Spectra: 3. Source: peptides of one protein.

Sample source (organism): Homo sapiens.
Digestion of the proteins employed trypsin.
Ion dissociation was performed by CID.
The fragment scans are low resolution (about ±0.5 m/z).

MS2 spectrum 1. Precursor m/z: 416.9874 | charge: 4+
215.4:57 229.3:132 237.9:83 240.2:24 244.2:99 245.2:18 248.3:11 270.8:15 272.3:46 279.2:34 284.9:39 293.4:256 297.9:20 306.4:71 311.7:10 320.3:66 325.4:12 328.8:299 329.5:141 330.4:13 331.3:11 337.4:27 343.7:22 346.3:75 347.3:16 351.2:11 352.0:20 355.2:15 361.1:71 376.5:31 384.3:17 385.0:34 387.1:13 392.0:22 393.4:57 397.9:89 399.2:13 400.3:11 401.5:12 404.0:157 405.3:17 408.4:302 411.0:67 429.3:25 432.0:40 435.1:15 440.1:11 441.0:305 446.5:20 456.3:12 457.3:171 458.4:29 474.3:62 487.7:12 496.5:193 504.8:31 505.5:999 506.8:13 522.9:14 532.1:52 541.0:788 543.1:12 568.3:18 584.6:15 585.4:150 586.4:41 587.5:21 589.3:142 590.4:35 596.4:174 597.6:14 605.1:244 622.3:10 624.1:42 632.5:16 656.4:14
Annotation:
229.3 → b_2^2
272.3 → y_2
293.4 → b_3^2
329.5 → b_1
429.3 → a_2
441.0 → y_8^2
457.3 → b_2
458.4 → b_2 13C
496.5 → y_9-18^2
505.5 → y_9^2
541.0 → y_10^2
585.4 → b_3
586.4 → b_3 13C
605.1 → y_11^2
Best match: (tmt)-VQQAELHTGSLPR [very high]

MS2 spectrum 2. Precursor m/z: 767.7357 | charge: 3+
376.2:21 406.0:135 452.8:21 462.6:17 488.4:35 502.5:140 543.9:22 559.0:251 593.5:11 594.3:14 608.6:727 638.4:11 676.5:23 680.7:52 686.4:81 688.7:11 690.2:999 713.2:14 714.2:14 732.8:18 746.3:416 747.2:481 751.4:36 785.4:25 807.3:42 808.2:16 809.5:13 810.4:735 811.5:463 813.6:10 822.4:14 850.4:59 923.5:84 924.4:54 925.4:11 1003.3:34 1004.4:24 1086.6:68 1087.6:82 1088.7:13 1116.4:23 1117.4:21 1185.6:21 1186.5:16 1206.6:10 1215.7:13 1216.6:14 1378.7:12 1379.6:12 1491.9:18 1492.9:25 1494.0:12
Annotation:
406.0 → y_7^2
488.4 → y_4
502.5 → b_6^2
543.9 → y_9^2
559.0 → b_7^2
608.6 → b_8^2
680.7 → b_9-18^2
690.2 → b_9^2
746.3 → b_10^2
807.3 → b_4
808.2 → b_4 13C
810.4 → y_7
811.5 → y_7 13C
923.5 → y_8
924.4 → y_8 13C
1003.3 → b_6
1004.4 → b_6 13C
1086.6 → y_9
1116.4 → b_7
1185.6 → y_10
1186.5 → y_10 13C
1378.7 → b_9
1379.6 → b_9 13C
Best match: (tmt)-EC(cam)C(cam)QPVLVYIPPQAELR [very high]

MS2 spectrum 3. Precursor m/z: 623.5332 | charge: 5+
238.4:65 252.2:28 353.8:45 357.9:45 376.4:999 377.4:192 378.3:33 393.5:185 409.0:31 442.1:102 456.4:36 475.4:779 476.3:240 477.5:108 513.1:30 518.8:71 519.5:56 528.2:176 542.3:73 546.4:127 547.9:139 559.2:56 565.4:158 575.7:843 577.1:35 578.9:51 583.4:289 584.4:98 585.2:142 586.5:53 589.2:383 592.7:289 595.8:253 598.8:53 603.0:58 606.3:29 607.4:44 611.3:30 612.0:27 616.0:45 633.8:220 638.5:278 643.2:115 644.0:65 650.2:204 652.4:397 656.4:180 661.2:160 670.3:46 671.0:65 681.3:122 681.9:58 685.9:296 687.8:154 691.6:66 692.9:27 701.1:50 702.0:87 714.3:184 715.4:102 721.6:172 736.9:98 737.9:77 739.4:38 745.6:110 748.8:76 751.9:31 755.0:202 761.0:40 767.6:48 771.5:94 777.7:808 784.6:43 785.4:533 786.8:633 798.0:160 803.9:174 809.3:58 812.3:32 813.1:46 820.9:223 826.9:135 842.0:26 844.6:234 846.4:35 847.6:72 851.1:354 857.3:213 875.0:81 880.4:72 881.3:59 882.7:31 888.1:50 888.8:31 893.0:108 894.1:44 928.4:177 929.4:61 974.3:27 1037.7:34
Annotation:
376.4 → y_1
377.4 → y_1 13C
456.4 → b_2
475.4 → y_2
476.3 → y_2 13C
546.4 → y_3
547.9 → y_7^2
585.2 → b_3
714.3 → b_4
715.4 → b_4 13C
785.4 → b_5
803.9 → b_14^2 or y_11^2
Best match: (tmt)-IIEEAPATIATPAVFEHMEQC(cam)AVK(tmt) [very high]

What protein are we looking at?
Acetyl-CoA carboxylase 1 (ACACA, Q13085).